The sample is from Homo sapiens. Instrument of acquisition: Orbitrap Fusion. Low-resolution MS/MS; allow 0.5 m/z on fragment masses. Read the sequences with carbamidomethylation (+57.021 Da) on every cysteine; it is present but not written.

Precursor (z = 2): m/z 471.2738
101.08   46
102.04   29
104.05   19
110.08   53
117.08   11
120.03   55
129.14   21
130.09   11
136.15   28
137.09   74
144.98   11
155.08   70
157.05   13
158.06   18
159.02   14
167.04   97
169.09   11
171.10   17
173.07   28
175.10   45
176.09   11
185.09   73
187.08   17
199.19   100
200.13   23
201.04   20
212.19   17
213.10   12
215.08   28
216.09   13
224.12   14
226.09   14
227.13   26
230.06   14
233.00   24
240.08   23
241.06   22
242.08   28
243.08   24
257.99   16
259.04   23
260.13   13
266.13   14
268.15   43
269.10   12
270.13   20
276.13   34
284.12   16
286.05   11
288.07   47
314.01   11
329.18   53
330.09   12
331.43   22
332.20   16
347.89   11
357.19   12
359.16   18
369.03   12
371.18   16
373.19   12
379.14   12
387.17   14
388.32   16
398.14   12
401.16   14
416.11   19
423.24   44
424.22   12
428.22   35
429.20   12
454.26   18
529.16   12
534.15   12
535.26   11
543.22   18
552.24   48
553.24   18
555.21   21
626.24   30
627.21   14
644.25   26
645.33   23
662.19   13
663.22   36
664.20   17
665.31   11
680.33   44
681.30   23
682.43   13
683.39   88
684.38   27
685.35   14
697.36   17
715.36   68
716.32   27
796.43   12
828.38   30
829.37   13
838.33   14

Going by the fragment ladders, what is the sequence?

Neutral precursor mass: 940.533 Da, from m/z 471.2738 at charge 2+.

y ions read from the C-terminal end; the starting point is water plus a proton (19.018):
y? 155.08: +136.06 = a stretch that the mass alone does not identify
y? 242.08: +87.00 = S
y? 329.18: +87.10 = S
y? 428.22: +99.04 = V
y? 543.22: +115.00 = D
y? 644.25: +101.03 = T
y? 715.36: +71.11 = A
y? 828.38: +113.02 = L/I
Subtract the last y ion from the whole peptide (MH+): 113.16 = L/I

Combined: LLATDVSS[136.06]. These steps give only the mass of each gap. I and L are not distinguished.

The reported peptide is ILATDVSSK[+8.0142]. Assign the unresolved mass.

The gap of 136.06 is K[+8.0142], calculated 136.109.
The peptide's calculated mass is 940.532 Da.

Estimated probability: 0.99
What each peak is:
- a2, 199.19
- y1-H2O, 137.09
- y1, 155.08
- y7, 715.36
- y3, 329.18
- y4, 428.22
- y8, 828.38
- y2, 242.08
- y7 M+1, 716.32
- y6, 644.25
- b2, 227.13
- a3, 270.13
- y5, 543.22
- y7-H2O, 697.36
- y2-H2O, 224.12
- y8 M+1, 829.37
- y4 M+1, 429.20